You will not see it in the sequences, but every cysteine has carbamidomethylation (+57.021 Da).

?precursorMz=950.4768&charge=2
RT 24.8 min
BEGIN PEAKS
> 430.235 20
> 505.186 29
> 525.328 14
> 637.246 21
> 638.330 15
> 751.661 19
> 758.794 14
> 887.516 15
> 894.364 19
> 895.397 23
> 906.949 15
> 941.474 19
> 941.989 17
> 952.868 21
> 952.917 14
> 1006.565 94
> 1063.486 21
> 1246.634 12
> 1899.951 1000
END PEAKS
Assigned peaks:
1899.951 → precursor+
1006.565 → y10+
637.246 → b6+
430.235 → y4+
941.474 → precursor-H2O++
906.949 → y17++
Potential peptides:
1. SFESGEEKPAPPTIPGRT (low)

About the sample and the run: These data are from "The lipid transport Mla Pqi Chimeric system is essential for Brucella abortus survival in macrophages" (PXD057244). organism=Brucella abortus. Conditions of this sample: material: cell lysate; extract: Strep-tag affinity pull-down of MpcA (MagStrep XT beads). The sample was digested using trypsin. The instrument was timsTOF Pro.